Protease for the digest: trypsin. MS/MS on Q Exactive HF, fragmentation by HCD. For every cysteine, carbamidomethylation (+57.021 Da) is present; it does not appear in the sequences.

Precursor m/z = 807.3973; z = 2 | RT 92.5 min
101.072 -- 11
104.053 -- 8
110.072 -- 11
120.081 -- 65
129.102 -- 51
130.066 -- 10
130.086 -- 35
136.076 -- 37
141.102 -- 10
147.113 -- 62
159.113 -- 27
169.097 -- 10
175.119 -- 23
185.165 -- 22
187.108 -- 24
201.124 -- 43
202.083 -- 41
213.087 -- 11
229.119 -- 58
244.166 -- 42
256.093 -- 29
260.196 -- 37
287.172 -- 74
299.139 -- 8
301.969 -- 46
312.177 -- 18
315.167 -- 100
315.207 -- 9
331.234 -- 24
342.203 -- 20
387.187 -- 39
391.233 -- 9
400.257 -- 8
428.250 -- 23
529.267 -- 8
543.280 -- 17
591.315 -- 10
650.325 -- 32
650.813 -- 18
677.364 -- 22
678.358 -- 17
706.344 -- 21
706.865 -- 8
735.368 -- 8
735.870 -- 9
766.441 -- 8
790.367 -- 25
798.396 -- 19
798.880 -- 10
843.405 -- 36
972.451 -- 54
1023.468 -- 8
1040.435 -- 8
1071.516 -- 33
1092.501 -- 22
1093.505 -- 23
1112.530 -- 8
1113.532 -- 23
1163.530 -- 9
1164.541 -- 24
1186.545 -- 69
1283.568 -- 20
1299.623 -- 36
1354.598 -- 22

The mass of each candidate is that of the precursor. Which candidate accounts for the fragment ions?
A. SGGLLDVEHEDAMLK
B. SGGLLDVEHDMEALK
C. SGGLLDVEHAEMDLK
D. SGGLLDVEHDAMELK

Candidate B. Matched b and y ions by option: 17 for A, 20 for B, 16 for C and 18 for D.

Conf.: 0.99
Peak identities:
315.17 → b4+
287.17 → a4+
1186.55 → y10+
147.11 → y1+
229.12 → int(LD)
972.45 → y8+
129.10 → y1-H2O+
201.12 → int(LD-CO)
202.08 → b3+
260.20 → y2+
1299.62 → y11+
843.41 → y7+
130.09 → y1-NH3+
1071.52 → y9+
650.33 → y11++
331.23 → y3+
428.25 → b5+
1354.60 → b13+
706.34 → y6+
1283.57 → b12+
342.20 → int(LLD)
798.40 → precursor-H2O++
543.28 → b6+
110.07 → Imm-H
798.88 → precursor-NH3++
591.32 → y5+
735.87 → y13++ 13C
706.87 → y12++
1023.47 → b10+
400.26 → a5+
104.05 → Imm-M
735.37 → y13++